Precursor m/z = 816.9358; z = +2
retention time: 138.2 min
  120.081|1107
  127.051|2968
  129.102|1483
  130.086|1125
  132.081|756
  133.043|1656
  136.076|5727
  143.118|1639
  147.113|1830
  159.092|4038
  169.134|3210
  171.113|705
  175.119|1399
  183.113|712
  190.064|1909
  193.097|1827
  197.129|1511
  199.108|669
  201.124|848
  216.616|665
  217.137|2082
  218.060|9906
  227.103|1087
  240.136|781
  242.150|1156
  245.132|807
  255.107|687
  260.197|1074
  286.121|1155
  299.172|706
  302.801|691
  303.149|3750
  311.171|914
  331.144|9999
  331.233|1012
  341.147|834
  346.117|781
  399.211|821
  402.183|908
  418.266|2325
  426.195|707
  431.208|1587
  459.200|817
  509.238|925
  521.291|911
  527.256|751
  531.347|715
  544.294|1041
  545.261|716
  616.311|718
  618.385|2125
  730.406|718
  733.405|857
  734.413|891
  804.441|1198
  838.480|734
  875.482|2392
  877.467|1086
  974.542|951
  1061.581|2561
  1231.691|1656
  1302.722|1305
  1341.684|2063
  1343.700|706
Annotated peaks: {"147.113": "y1 +K", "260.197": "y2 +I", "331.233": "y3 +A", "418.266": "y4 +S", "531.347": "y5 +L", "618.385": "y6 +S", "733.405": "y7 +D", "804.441": "y8 +A", "875.482": "y9 +A", "974.542": "y10 +V", "1061.581": "y11 +S", "1231.691": "y13 +GL", "1302.722": "y14 +A", "218.060": "b2 +C(cam)G", "331.144": "b3 +I", "402.183": "b4 +A", "459.200": "b5 +G", "129.102": "y1-18", "130.086": "y1-17", "133.043": "a1", "190.064": "a2", "303.149": "a3", "431.208": "a5", "143.118": "int GI-28", "171.113": "int GI", "183.113": "int LS-18", "201.124": "int LS", "242.150": "int GIA", "299.172": "int GIAG"}
Peptide call: C(cam)GIAGLSVAADSLSAIK
Posterior probability: 99%
Other contenders: -
Modifications: carbamidomethylation on C1; Formula: C69H121N19O24S; Precursor mass error: +1.1 ppm; Protein: Formate acetyltransferase (pflB, B4EV98); Position in protein: 525-541; Protein's organism: Proteus mirabilis; Termini: one end was not made by the enzyme; Order not fixed by the main ion series: C1-G2

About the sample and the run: The study covers Candida albicans and Proteus mirabilis HI4320. Sample details: strain: HI4320; medium: KBM cell culture medium; treatment: none (unconditioned medium); time: 5 h. Peptides were produced with trypsin as the protease. The data come from Q Exactive HF.